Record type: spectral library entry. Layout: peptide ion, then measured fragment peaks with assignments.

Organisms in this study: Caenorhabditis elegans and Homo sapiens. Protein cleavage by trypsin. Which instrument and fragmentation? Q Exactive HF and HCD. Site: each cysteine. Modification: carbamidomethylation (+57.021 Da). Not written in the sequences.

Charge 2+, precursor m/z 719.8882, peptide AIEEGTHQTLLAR
mz 101.072 intens 50 "Imm-Q"
mz 102.055 intens 43 "Imm-E"
mz 110.072 intens 45 "Imm-H"
mz 120.081 intens 19
mz 129.066 intens 29
mz 129.103 intens 58
mz 130.087 intens 39
mz 136.076 intens 90
mz 147.113 intens 93
mz 156.077 intens 57
mz 157.134 intens 100 "a2"
mz 159.077 intens 35
mz 175.119 intens 69 "y1"
mz 183.113 intens 30
mz 185.129 intens 60 "b2"
mz 185.165 intens 23
mz 187.071 intens 16
mz 201.087 intens 30
mz 201.123 intens 59
mz 211.108 intens 23
mz 212.103 intens 16
mz 213.033 intens 40
mz 213.087 intens 23
mz 216.099 intens 25
mz 218.149 intens 19
mz 228.135 intens 15
mz 229.119 intens 20
mz 231.096 intens 24
mz 240.097 intens 15
mz 241.082 intens 39
mz 244.166 intens 34
mz 257.124 intens 15
mz 259.092 intens 23
mz 260.197 intens 17
mz 285.120 intens 20
mz 288.118 intens 29 "int(EGT)"
mz 339.165 intens 28
mz 355.123 intens 38
mz 359.155 intens 16
mz 419.748 intens 30 "y7++"
mz 498.783 intens 18 "y9++"
mz 505.259 intens 16
mz 505.766 intens 28
mz 529.188 intens 38
mz 554.298 intens 17 "y10-H2O++"
mz 563.304 intens 19 "y10++"
mz 573.371 intens 22 "y5"
mz 579.298 intens 15
mz 591.299 intens 34
mz 618.824 intens 31 "y11-H2O++"
mz 627.823 intens 25 "y11++"
mz 628.250 intens 33
mz 684.365 intens 15 "y12++"
mz 690.369 intens 33
mz 701.438 intens 42 "y6"
mz 741.339 intens 23
mz 838.493 intens 31 "y7"
mz 967.466 intens 15
mz 968.435 intens 29
mz 980.441 intens 15
mz 996.560 intens 35 "y9"
mz 1081.509 intens 22
mz 1125.602 intens 30 "y10"
mz 1254.647 intens 33 "y11"
Posterior probability: 99%

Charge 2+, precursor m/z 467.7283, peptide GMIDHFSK
mz 70.066 intens 18
mz 72.081 intens 65
mz 74.061 intens 5
mz 84.045 intens 10
mz 84.081 intens 23 "Imm-K-NH3"
mz 86.097 intens 100 "Imm-L/I"
mz 87.056 intens 8
mz 88.040 intens 6 "Imm-D"
mz 101.071 intens 12
mz 102.056 intens 11
mz 110.072 intens 25 "Imm-H"
mz 110.097 intens 7
mz 112.087 intens 7
mz 113.071 intens 46
mz 120.081 intens 32 "Imm-F"
mz 127.087 intens 10
mz 129.066 intens 6
mz 129.103 intens 31 "y1-H2O"
mz 130.087 intens 22 "y1-NH3"
mz 136.076 intens 20
mz 143.118 intens 44
mz 147.113 intens 39 "y1"
mz 155.082 intens 6
mz 156.077 intens 4
mz 158.093 intens 4
mz 161.075 intens 23 "a2"
mz 166.159 intens 10
mz 171.113 intens 17
mz 173.129 intens 62
mz 175.119 intens 26
mz 187.108 intens 5
mz 189.070 intens 9 "b2"
mz 197.129 intens 5
mz 199.108 intens 4
mz 201.123 intens 15
mz 207.115 intens 48
mz 215.139 intens 5
mz 217.082 intens 5
mz 225.123 intens 8
mz 234.145 intens 5 "y2"
mz 253.093 intens 10
mz 255.145 intens 7
mz 260.197 intens 5
mz 271.139 intens 4
mz 272.171 intens 5
mz 274.131 intens 7
mz 285.134 intens 5
mz 292.140 intens 4
mz 302.195 intens 6
mz 359.203 intens 6
mz 366.177 intens 8 "int(IDH)"
mz 381.215 intens 6 "y3"
mz 390.740 intens 6
mz 400.158 intens 6
mz 443.236 intens 4
mz 506.271 intens 9
mz 518.275 intens 9 "y4"
mz 562.277 intens 7
mz 633.300 intens 10 "y5"
mz 635.319 intens 9
mz 675.356 intens 6
mz 734.360 intens 8
mz 746.374 intens 8
mz 764.360 intens 14
Posterior probability: 99%

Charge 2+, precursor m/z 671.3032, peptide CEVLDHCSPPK
mz 101.071 intens 19
mz 102.055 intens 23 "Imm-E"
mz 110.072 intens 100 "Imm-H"
mz 112.051 intens 17
mz 112.087 intens 12
mz 120.081 intens 18
mz 129.102 intens 54 "y1-H2O"
mz 130.086 intens 24 "y1-NH3"
mz 136.062 intens 12
mz 136.076 intens 27
mz 143.117 intens 12
mz 147.113 intens 73 "y1"
mz 152.071 intens 13
mz 155.081 intens 13
mz 156.077 intens 31
mz 157.060 intens 12
mz 158.093 intens 11
mz 159.077 intens 15
mz 169.097 intens 31
mz 169.133 intens 23
mz 171.076 intens 12
mz 171.113 intens 13
mz 175.119 intens 46
mz 186.089 intens 15
mz 186.124 intens 12
mz 197.129 intens 18
mz 199.071 intens 17
mz 200.103 intens 18
mz 201.123 intens 15
mz 214.118 intens 26
mz 216.099 intens 13
mz 217.081 intens 16
mz 226.155 intens 13 "y2-H2O"
mz 229.118 intens 11
mz 242.150 intens 12
mz 244.166 intens 49 "y2"
mz 246.181 intens 12
mz 257.126 intens 13
mz 258.146 intens 14
mz 262.086 intens 34 "a2"
mz 262.139 intens 13
mz 274.103 intens 13
mz 288.205 intens 12
mz 290.081 intens 78 "b2"
mz 299.171 intens 15
mz 301.129 intens 17
mz 302.723 intens 17
mz 313.188 intens 20
mz 341.219 intens 65 "y3"
mz 355.235 intens 17
mz 358.154 intens 12
mz 389.149 intens 33 "b3"
mz 399.200 intens 13
mz 428.248 intens 16 "y4"
mz 588.290 intens 11
mz 591.330 intens 52
mz 653.392 intens 13
mz 686.337 intens 12
mz 725.341 intens 14 "y6"
mz 840.367 intens 25 "y7"
mz 945.464 intens 32
mz 953.449 intens 14 "y8"
mz 958.481 intens 14
mz 1052.520 intens 13 "y9"
Posterior probability: 99%